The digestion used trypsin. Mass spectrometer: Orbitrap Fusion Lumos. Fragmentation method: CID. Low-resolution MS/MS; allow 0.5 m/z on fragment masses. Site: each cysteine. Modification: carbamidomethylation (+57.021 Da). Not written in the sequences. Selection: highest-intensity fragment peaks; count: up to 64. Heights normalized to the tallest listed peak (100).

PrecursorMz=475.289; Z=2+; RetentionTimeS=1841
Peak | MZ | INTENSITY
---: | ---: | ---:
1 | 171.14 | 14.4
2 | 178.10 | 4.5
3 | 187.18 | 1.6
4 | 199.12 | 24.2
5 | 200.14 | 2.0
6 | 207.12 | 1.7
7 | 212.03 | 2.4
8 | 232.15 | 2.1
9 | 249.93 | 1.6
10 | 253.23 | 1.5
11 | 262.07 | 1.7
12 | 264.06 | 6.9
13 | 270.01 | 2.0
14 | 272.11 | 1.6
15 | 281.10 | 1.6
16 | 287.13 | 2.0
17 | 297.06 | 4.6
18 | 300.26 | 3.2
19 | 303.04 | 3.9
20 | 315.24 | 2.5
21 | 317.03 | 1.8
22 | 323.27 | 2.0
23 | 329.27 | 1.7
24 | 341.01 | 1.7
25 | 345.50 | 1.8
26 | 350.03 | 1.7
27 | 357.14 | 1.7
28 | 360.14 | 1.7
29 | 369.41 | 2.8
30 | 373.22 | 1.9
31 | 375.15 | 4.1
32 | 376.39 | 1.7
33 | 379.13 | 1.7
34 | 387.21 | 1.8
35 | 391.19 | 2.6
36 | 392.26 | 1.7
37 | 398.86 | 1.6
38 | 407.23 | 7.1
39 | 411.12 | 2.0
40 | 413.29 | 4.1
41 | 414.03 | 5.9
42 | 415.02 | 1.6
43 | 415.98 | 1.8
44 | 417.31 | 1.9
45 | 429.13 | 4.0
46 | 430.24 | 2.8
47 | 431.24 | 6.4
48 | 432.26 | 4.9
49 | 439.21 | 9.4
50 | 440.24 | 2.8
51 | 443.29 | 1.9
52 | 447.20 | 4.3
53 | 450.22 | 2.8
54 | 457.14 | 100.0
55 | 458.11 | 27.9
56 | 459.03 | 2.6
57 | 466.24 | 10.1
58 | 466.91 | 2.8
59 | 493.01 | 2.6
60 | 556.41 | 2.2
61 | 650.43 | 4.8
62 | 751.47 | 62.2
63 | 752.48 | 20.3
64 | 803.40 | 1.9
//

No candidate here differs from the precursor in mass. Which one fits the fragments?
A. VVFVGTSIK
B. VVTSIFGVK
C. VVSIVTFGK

Option B. For the b and y ions, the match counts are 6 for A, 9 for B and 5 for C.

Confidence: 98%
Identified fragments: a2 = 171.14, b2 = 199.12, b3 = 300.26, y4 = 450.22, p-H2O++ = 466.24, y6 = 650.43, y7 = 751.47, y7 iso1 = 752.48